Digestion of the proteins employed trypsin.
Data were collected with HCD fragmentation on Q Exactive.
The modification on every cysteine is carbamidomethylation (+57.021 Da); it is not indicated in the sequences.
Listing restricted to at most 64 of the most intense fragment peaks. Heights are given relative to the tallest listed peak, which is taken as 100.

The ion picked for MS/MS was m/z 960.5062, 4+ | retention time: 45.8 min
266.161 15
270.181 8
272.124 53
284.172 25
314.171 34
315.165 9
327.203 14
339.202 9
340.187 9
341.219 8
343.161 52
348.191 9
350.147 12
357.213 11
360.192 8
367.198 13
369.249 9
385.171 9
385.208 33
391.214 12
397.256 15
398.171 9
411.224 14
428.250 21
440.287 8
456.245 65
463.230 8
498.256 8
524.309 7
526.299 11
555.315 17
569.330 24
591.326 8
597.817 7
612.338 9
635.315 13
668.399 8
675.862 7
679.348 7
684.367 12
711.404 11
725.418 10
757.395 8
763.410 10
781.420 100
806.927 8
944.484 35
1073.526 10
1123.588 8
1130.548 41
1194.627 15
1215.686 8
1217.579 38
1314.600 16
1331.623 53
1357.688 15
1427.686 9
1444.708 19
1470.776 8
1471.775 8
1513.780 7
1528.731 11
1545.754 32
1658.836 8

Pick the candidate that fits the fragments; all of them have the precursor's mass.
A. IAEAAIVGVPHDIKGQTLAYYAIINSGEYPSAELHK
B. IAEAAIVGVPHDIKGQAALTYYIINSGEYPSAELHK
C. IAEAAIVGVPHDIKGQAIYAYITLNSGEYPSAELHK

C, i.e. IAEAAIVGVPHDIKGQAIYAYITLNSGEYPSAELHK. Counting the matched b and y ions gives 18 for A, 18 for B and 20 for C.

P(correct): 0.99
Peak labels:
266.161	y2-H2O
270.181	internal IVG
272.124	internal AEA
284.172	y2
314.171	b3
315.165	internal LNS
341.219	internal AIVG
343.161	internal AEAA
348.191	internal AIY
350.147	internal PHD
357.213	a4
367.198	b4-H2O
369.249	internal IVGV
385.171	internal PSAE
385.208	b4
391.214	y7^2+
397.256	y3
398.171	internal YAY
428.250	a5
456.245	b5
463.230	internal PHDI
498.256	internal PSAEL
526.299	y4
569.330	b6
591.326	internal PHDIK
635.315	internal PSAELH
668.399	b7
684.367	y6
725.418	b8
763.410	y7-H2O
781.420	y7
944.484	y8
1073.526	y9
1130.548	y10
1217.579	y11
1314.600	y12-NH3
1331.623	y12
1427.686	y13-NH3
1444.708	y13
1528.731	y14-NH3
1545.754	y14
1658.836	y15